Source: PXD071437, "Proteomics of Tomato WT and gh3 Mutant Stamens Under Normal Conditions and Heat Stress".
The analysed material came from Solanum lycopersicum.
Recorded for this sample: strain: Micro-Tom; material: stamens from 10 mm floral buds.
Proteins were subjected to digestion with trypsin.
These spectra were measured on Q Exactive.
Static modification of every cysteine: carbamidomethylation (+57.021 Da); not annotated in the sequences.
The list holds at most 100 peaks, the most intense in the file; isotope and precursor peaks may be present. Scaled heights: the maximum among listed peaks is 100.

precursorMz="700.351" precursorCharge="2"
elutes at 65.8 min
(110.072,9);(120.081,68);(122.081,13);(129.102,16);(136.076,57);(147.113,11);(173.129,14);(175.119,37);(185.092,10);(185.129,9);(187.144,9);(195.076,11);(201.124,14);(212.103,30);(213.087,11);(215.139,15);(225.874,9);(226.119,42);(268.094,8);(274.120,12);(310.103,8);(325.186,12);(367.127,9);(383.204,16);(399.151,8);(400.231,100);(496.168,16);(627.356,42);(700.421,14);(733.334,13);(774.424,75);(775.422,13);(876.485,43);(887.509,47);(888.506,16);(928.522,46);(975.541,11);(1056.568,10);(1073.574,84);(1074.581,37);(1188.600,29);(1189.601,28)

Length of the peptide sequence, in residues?
Residues: 12.

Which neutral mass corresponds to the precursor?
1398.687 Da. Working: subtract the proton mass 1.00728 from the m/z, then multiply by 2.

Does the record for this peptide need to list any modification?
No reportable modification.

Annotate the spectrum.
y1 = 175.12, y3 = 400.23, y5 = 627.36, y6 = 774.42, y7 = 887.51, y9 = 1073.57, y10 = 1188.60, b2 = 212.10, y3-NH3 = 383.20, b2-NH3 = 195.08, b3-NH3 = 310.10, b4-NH3 = 367.13, b5-NH3 = 496.17, int(PD-CO) = 185.09, int(PD) = 213.09, int(PQ) = 226.12, int(NIP) = 325.19, int(PDGE) = 399.15, immonium F = 120.08, y6 isotope = 775.42, y7 isotope = 888.51, y9 isotope = 1074.58, y10 isotope = 1189.60

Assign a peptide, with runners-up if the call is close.
NPDGELFNIPQR (prob. 0.99)

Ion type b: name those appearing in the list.
b2.

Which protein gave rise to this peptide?
RING-type domain-containing protein (LOC101249008, A0A3Q7I2E5), residues 1086 to 1097.

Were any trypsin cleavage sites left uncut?
No missed cleavages.